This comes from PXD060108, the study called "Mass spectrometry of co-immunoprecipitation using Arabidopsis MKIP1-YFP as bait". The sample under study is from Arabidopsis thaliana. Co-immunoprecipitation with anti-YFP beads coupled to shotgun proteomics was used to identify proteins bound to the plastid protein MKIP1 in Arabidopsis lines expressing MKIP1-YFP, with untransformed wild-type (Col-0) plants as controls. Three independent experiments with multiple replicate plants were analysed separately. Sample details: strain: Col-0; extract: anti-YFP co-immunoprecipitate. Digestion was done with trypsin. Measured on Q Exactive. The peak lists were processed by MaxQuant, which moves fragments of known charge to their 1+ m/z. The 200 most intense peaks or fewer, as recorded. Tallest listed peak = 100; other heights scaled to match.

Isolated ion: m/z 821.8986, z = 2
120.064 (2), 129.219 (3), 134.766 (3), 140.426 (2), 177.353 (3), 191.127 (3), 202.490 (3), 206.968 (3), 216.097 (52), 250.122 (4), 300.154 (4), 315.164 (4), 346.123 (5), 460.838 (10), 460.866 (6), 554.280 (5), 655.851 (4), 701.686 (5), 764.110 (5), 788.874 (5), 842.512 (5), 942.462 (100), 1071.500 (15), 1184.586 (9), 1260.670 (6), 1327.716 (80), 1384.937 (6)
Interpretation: TEDLLEPVSDSANPR (fairly confident)
Calculated mass: 1641.7846 Da | Mass error: -1.2 ppm | Matched intensity: 38% | Bonds covered: 4 of 14 | Precursor neutral mass: 1641.783 Da | Order not shown by the fragments: T1-D3, P7-R15
Annotation: 346.12 = b3 | 554.28 = b5-H2O | 942.46 = y9 | 1071.50 = y10 | 1184.59 = y11